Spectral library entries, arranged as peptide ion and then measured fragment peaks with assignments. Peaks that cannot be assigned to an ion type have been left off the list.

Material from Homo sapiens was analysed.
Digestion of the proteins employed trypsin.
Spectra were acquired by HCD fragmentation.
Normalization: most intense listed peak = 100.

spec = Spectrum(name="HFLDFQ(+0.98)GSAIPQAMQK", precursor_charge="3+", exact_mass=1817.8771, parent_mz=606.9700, mz_values=np.array([1117.541, 1004.452, 986.441, 976.455, 933.412, 915.403, 846.383, 815.451, 789.361, 702.363, 660.317, 632.326, 605.310, 556.259, 513.248, 477.251, 458.206, 428.198, 406.214, 398.221, 395.184, 380.210, 351.685, 343.171, 297.157, 285.135, 277.119, 275.173, 258.145, 226.119, 120.082, 110.072]), intensity_values=np.array([3, 25, 17, 3, 9, 21, 10, 7, 10, 100, 19, 2, 4, 6, 14, 14, 8, 9, 6, 3, 7, 3, 23, 3, 14, 7, 3, 4, 4, 10, 7, 3]), label=["b10", "b9", "b9-18", "a9", "b8", "b8-18", "b7", "y7", "b6", "y6", "b5", "a5", "y5", "int(PQAMQ)", "b4", "y4", "b8-18(2+)", "int(PQAM)", "y3", "b3", "b6(2+)", "b3-18", "y6(2+)", "y6-17(2+)", "int(PQA)", "b2", "int(FQ(+0.98))", "y2", "y2-17", "int(PQ)", "immonium F", "immonium H"])
Confidence: near certain, 99%

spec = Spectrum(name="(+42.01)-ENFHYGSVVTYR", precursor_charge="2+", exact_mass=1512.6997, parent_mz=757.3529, mz_values=np.array([1228.608, 1081.536, 944.481, 781.418, 748.350, 733.295, 724.404, 671.832, 570.230, 552.223, 542.238, 541.274, 286.103, 285.132, 268.092, 175.118, 120.081, 110.071]), intensity_values=np.array([12, 36, 100, 80, 35, 8, 8, 7, 28, 8, 9, 38, 33, 5, 8, 17, 15, 51]), label=["y10", "y9", "y8", "y7", "precursor-18(2+)", "b5", "y6", "y11(2+)", "b4", "b4-18", "a4", "y9(2+)", "b2", "int(FH)", "b2-18", "y1", "immonium F", "immonium H"])
Confidence: near certain, 99%

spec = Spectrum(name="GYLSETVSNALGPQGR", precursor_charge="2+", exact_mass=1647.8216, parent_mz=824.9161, mz_values=np.array([1315.663, 1297.647, 1228.627, 1099.583, 1082.552, 998.538, 899.467, 882.438, 812.433, 698.397, 627.355, 514.273, 457.256, 421.205, 334.175, 232.140, 221.092, 201.123, 193.097, 175.119, 136.075]), intensity_values=np.array([40, 4, 20, 50, 4, 39, 100, 4, 19, 17, 28, 77, 20, 4, 14, 9, 24, 4, 19, 9, 22]), label=["y13", "y13-18", "y12", "y11", "y11-17", "y10", "y9", "y9-17", "y8", "y7", "y6", "y5", "y4", "b4", "b3", "y2", "b2", "int(LS)", "a2", "y1", "immonium Y"])
Confidence: near certain, 99%